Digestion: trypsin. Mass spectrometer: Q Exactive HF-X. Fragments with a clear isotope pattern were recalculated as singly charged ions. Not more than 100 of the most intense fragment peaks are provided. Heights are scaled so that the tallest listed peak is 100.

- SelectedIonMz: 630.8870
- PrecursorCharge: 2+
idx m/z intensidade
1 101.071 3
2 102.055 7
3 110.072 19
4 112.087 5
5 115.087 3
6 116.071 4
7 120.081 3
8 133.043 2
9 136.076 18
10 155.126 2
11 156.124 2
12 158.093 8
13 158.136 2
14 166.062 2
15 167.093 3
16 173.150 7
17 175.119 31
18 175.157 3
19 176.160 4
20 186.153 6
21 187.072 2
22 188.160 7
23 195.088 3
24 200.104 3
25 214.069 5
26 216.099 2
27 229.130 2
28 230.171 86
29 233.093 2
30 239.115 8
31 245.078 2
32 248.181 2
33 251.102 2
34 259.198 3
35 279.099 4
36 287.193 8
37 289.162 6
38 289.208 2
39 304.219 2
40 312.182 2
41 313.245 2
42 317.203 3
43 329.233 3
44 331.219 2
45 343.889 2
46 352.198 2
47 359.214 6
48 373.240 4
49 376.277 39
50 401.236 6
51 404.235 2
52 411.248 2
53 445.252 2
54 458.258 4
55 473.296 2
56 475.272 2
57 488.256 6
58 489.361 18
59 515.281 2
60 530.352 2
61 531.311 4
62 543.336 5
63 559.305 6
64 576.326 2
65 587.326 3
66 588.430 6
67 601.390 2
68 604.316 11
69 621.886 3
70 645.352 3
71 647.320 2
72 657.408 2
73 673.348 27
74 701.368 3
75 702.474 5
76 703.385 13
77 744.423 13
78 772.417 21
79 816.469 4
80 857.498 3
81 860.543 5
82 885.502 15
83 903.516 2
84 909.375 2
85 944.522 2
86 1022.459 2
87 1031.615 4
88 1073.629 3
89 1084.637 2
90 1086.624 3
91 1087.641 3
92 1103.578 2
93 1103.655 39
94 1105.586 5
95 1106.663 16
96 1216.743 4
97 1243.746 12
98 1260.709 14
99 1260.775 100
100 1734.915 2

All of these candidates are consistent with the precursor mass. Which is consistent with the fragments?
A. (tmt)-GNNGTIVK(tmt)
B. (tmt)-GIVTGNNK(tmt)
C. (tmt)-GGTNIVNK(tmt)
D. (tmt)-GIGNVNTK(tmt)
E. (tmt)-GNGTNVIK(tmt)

Result: E, (tmt)-GNGTNVIK(tmt).

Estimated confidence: 99%
Explained peaks: 376.277 y(1) | 489.361 y(2) | 588.430 y(3) | 702.474 y(4) | 860.543 y(6) | 287.193 b(1) | 401.236 b(2) | 458.258 b(3) | 559.305 b(4) | 673.348 b(5) | 772.417 b(6) | 885.502 b(7) | 259.198 a(1) | 373.240 a(2) | 531.311 a(4) | 645.352 a(5) | 744.423 a(6) | 621.886 p-H2O++ | 1260.775 p | 230.171 intact tag